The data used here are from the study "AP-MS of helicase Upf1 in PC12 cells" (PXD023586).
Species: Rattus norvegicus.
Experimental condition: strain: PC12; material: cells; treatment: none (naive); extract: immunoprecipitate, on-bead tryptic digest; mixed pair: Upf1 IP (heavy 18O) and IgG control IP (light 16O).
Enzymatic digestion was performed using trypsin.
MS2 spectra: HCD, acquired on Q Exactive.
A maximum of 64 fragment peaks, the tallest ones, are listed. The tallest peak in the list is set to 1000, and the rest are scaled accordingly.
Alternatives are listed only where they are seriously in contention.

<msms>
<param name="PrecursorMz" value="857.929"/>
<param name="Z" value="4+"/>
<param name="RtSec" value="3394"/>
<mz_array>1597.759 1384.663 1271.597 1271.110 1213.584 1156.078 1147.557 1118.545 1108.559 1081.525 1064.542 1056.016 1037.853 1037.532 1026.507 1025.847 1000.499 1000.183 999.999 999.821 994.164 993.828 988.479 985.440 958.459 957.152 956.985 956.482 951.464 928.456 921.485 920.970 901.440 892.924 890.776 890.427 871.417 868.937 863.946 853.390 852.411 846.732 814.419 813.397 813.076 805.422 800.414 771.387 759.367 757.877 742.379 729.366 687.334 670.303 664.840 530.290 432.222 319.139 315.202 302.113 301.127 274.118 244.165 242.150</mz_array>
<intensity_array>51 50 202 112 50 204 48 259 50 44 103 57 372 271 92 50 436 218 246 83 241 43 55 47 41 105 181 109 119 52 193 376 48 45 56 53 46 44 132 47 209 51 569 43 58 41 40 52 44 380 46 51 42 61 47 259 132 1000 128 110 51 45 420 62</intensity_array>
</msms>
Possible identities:
#1 NGFIQSLKDDPSQSANVLWEAQKLNDSQAPK	0.75
Neutral mass: 3427.687 Da
Fragment assignments: 242.150 = int. IQ, 244.165 = y2, 301.127 = b3-18, 302.113 = b3-17, 315.202 = y3, 319.139 = b3, 432.222 = b4, 530.290 = y5, 664.840 = y12(2+), 742.379 = b7-18, 757.877 = y13(2+), 759.367 = y7, 805.422 = y14-18(2+), 814.419 = y14(2+), 863.946 = y15(2+), 890.427 = y24(3+), 890.776 = b24(3+), 892.924 = b17-17(2+), 901.440 = b17(2+), 920.970 = y16(2+), 956.482 = y17(2+), 956.985 = y17(2+) isotope, 957.152 = y26(3+), 999.821 = y27(3+), 999.999 = y18(2+), 1000.499 = y18(2+) isotope, 1037.532 = y28(3+), 1118.545 = b10, 1147.557 = y21-17(2+), 1156.078 = y21(2+), 1213.584 = y22(2+), 1271.110 = y23(2+)